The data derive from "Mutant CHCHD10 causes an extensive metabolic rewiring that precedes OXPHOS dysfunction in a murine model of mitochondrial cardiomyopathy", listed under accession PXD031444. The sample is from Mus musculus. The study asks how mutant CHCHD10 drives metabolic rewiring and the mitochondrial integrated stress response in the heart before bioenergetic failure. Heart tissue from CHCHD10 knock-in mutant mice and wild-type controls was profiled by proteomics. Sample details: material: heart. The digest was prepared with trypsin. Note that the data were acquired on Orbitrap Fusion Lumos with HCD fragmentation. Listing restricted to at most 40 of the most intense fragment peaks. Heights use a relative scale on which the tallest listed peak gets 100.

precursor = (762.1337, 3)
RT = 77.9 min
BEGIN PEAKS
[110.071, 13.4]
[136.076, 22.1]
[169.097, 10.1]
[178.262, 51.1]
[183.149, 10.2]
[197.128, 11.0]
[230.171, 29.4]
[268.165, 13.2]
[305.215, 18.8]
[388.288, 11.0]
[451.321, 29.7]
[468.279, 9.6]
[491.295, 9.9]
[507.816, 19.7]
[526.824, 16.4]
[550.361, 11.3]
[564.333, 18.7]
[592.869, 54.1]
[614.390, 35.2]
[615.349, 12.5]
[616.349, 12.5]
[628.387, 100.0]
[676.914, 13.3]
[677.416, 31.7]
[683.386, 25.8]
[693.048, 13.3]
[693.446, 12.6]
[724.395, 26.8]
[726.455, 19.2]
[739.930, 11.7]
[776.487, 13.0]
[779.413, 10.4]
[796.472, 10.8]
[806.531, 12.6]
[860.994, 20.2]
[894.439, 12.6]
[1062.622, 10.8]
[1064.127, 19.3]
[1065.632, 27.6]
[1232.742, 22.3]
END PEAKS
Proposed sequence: (tmtpro)-WEK(tmtpro)PSEILEIK(tmtpro) [99%]
Modified residues: a TMTpro tag on the N-terminus, a TMTpro tag on K3 and a TMTpro tag on K11 | Bonds covered: 7 of 10 | Protein's organism: Mus musculus | Residues the ladder does not order: E2-K3, P4-E6
Identified fragments: 451.321 y1+ +K(tmtpro) | 693.446 y3+ +EI | 806.531 y4+ +L | 1232.742 y8+ | 491.295 b1+ +(tmtpro)-W | 526.824 b3++ +EK(tmtpro) | 683.386 b6++ +PSE | 739.930 b7++ +I | 796.472 b8++ +L | 860.994 b9++ +E | 305.215 tag ion